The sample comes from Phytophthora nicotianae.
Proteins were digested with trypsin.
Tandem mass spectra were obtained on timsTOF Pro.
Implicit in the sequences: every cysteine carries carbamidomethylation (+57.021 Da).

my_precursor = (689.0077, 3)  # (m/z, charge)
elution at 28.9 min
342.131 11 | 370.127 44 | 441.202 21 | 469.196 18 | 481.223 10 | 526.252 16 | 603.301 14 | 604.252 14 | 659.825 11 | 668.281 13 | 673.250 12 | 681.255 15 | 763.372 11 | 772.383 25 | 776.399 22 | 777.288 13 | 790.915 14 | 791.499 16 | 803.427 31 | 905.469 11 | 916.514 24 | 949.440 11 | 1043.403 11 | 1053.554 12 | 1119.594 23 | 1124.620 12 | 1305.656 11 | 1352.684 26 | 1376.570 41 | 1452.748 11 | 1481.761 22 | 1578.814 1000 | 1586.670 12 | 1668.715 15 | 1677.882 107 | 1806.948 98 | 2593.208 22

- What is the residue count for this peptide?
  Its length is 18 residues.

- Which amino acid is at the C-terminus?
  Residue: lysine (K).

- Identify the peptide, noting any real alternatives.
  EEEVPEDLAHLSIAEQQK
Probability correct: 99%

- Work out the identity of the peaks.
  int PED = 342.131; b3-H2O = 370.127; int VPED = 441.202; b4-H2O = 469.196; int PEDLA = 526.252; y5 = 603.301; y7 = 803.427; y8 = 916.514; y9 = 1053.554; y10 = 1124.620; y13 = 1481.761; y14 = 1578.814; y15 = 1677.882; y16 = 1806.948

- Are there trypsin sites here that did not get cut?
  Count: 0.

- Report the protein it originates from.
  EF-hand domain-containing protein (L915_18596, W2FV70), residues 386 to 403 (not unique: other genes encoding it, 2).